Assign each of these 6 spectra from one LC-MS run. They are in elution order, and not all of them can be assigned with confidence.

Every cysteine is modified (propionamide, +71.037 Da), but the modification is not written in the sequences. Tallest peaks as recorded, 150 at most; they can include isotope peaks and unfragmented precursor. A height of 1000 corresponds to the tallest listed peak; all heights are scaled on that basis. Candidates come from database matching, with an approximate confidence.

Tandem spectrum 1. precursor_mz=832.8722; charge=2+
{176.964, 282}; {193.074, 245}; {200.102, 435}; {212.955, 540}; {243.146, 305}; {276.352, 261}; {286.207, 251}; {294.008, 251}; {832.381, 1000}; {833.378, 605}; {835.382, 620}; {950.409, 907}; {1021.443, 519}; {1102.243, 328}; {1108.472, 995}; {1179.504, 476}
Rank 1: AAGANTASAN[Deamidated]GEAGGESTK (confidence 90%)
Fragment ions: y12+ at 1108.472, y10+ at 950.409, y9+ at 835.382, y11+ at 1021.443, y13+ at 1179.504, b3+ at 200.102

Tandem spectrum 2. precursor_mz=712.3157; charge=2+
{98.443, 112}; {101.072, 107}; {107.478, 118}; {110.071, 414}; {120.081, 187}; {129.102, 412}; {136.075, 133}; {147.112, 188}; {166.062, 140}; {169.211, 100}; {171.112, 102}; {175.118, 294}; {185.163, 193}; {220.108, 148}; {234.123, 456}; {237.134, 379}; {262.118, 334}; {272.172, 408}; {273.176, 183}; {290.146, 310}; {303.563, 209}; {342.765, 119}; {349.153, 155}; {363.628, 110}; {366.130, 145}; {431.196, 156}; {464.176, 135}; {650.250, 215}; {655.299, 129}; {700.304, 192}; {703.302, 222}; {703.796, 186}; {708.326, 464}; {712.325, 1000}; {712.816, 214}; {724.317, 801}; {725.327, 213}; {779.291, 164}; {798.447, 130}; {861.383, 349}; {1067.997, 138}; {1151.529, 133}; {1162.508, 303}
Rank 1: NFSDVHP[Oxidation]EYGSR (confidence 60%) or NFSDVH[Oxidation]PEYGSR (confidence 10%)
The fragments leave the site open.
Fragment ions, taking the likeliest candidate: a2+ at 234.123, imm(H) at 110.071, VH internal at 237.134, y7+ at 861.383, b2+ at 262.118, y10+ at 1162.508, y1+ at 175.118, prec-H2O++ at 703.302, b6+ at 700.304, imm(F) at 120.081, y7++ at 431.196, b3+ at 349.153, b4+ at 464.176, imm(Y) at 136.075, y11++ at 655.299

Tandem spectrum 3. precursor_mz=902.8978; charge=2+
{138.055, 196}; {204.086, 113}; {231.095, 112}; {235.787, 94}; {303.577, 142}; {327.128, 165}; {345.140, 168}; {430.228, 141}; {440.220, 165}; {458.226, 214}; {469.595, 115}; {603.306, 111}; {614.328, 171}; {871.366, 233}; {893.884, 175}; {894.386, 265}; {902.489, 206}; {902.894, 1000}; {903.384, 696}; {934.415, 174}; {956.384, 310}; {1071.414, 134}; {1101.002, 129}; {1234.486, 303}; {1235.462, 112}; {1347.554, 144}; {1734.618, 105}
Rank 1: ETNLLYDPDESASSNK and a sodium ion in place of a proton (+21.982 Da), position not fixed by the fragments (confidence 40%)
Fragment ions: prec++ at 902.894, y11+ at 1234.486, prec-NH3++ at 894.386, b7+ at 871.366, b4+ at 458.226, prec-H2O++ at 893.884, y9+ at 934.415, b3+ at 345.140, b4-H2O+ at 440.220, b3-H2O+ at 327.128, y12+ at 1347.554, a4+ at 430.228, y10+ at 1071.414, b2+ at 231.095

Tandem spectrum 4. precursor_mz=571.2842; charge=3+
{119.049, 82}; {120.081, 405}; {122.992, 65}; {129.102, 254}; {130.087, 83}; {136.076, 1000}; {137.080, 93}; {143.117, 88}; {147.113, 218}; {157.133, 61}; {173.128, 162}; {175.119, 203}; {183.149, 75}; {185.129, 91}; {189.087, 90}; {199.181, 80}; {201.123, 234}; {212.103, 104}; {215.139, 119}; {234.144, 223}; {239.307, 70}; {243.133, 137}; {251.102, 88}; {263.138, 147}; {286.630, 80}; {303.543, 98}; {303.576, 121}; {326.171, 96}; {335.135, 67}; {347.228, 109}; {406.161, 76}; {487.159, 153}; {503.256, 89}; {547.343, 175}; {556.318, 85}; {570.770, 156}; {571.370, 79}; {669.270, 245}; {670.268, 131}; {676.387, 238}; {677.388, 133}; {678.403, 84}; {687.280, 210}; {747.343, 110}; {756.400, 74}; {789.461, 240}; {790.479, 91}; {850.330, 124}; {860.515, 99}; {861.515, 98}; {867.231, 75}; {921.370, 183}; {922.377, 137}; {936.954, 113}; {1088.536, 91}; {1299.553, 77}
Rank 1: HSM[Oxidation]DLSYALETVLSK via the M+2 peak (confidence 95%) or H[Oxidation]SMDLSYALETVLSK via the M+2 peak (confidence 5%)
The fragments leave the site open.
Fragment ions, taking the likeliest candidate: imm(Y) at 136.076, y1-H2O+ at 129.102, b6-H2O+ at 669.270, y7+ at 789.461, y6+ at 676.387, LS internal at 201.123, y2+ at 234.144, y1+ at 147.113, b6+ at 687.280, b8+ at 921.370, y5+ at 547.343, LS-CO internal at 173.128, b4+ at 487.159, LE internal at 243.133, b8+ iso1 at 922.377, y6+ iso1 at 677.388, b6-H2O+ iso1 at 670.268, b7+ at 850.330, y4-NH3++ at 215.139, y3+ at 347.228, y8+ at 860.515, y8+ iso1 at 861.515, imm(Y) iso1 at 137.080, AL internal at 185.129, SY internal at 251.102, y1-NH3+ at 130.087, b6-H2O++ at 335.135, AL-CO internal at 157.133

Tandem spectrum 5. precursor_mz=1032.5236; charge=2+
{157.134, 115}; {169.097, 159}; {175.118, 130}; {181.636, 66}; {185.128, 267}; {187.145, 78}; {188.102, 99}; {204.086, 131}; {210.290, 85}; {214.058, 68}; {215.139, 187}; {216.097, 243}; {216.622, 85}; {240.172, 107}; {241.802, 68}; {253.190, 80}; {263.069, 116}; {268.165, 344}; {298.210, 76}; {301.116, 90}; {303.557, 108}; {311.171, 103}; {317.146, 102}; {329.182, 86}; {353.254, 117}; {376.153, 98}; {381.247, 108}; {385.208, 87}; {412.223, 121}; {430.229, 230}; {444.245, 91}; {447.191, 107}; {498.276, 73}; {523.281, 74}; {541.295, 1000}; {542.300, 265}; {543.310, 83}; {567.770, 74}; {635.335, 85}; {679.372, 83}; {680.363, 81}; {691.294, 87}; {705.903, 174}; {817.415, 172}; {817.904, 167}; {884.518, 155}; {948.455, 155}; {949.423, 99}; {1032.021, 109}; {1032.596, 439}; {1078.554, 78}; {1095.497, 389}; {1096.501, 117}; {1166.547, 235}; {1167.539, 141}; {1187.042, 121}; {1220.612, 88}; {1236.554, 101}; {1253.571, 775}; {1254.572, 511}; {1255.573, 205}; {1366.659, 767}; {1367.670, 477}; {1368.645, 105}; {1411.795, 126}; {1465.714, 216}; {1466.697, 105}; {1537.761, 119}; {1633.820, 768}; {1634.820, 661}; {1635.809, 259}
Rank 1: LTNTPAVISAFSTMMSVHR via the M+1 peak (confidence 99%)
Fragment ions: y11+ at 1253.571, y15+ at 1633.820, y12+ at 1366.659, y15+ iso1 at 1634.820, y11+ iso1 at 1254.572, y12+ iso1 at 1367.670, y9+ at 1095.497, PAV internal at 268.165, TN internal at 216.097, y10+ at 1166.547, b4+ at 430.229, y13+ at 1465.714, y11+ iso2 at 1255.573, b2+ at 215.139, y15++ at 817.415, PA internal at 169.097, y8+ at 948.455, y1+ at 175.118, b4-H2O+ at 412.223, y9+ iso1 at 1096.501, prec++ at 1032.021, PAVI internal at 381.247, b3-H2O+ at 311.171, TNT internal at 317.146, y11-NH3+ at 1236.554, TN-CO internal at 188.102, b3+ at 329.182, b7-H2O+ at 679.372, b7-NH3+ at 680.363, a2+ at 187.145, y4+ at 498.276

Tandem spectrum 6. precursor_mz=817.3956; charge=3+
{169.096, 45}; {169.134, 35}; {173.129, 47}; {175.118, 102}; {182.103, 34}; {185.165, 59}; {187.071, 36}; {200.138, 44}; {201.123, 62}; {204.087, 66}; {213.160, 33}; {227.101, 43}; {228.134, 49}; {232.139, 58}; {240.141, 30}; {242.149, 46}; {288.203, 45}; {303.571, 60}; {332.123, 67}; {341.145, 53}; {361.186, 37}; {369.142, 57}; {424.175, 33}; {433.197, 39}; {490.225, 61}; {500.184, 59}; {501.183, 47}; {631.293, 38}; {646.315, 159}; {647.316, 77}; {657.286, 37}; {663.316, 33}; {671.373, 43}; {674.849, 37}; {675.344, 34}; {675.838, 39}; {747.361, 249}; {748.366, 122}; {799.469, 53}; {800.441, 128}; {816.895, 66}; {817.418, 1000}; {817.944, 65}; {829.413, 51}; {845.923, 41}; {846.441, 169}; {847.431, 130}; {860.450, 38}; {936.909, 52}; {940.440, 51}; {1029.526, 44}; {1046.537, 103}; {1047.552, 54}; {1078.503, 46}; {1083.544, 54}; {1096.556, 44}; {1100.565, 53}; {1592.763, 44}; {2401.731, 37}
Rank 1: NAADMILLDDNFASIVTGVEQ[Deamidated]GR (confidence 90%)
Fragment ions: y7+ at 747.361, y8+ at 846.441, y6+ at 646.315, y7+ iso1 at 748.366, y10+ at 1046.537, y1+ at 175.118, y6+ iso1 at 647.316, y4+ at 490.225, y2+ at 232.139, y11-NH3+ at 1100.565, b9-NH3+ at 940.440, y8-NH3+ at 829.413, y10-NH3+ at 1029.526, y3+ at 361.186

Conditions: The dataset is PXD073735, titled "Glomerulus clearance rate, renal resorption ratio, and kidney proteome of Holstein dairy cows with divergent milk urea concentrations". The specimen is from Bos taurus. Digested with trypsin. Which instrument? Q Exactive HF.